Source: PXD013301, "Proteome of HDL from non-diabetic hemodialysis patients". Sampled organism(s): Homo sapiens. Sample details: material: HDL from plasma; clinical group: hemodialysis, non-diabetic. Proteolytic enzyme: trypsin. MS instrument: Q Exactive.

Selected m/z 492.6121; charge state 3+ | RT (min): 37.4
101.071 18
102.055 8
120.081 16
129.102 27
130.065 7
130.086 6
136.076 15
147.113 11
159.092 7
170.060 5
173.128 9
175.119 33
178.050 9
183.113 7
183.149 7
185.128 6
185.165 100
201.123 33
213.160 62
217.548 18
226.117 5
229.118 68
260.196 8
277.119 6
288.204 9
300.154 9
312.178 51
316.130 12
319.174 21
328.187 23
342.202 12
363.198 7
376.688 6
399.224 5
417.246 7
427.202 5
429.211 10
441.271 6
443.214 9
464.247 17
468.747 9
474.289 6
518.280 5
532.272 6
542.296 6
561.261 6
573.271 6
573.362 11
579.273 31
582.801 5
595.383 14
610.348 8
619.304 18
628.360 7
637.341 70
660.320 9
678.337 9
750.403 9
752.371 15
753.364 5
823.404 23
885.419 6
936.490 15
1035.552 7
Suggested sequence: VLVEVLADPLDHR [almost certain]
Calculated mass: 1474.8144 Da
Error: +0.1 ppm
Matched intensity: 59%
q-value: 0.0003
Protein match: Triggering receptor expressed on myeloid cells 2 (TREM2, Q9NZC2)
Measured neutral mass: 1474.814 Da
Residues whose order the peaks leave open: V1-L2, P9-L10
Assignments: {"y1": 175.119, "y2": 312.178, "y3": 427.202, "y5": 637.341, "y5(2+)": 319.174, "y6": 752.371, "y6(2+)": 376.688, "y7": 823.404, "y8": 936.490, "y8(2+)": 468.747, "y9": 1035.552, "y9(2+)": 518.280, "y10(2+)": 582.801, "b2": 213.160, "b4": 441.271, "a2": 185.165, "internal LA": 185.128, "internal VE-CO": 201.123, "internal VE": 229.118, "internal LAD": 300.154, "internal VEV": 328.187, "internal LVE": 342.202, "internal VLAD": 399.224, "imm E": 102.055}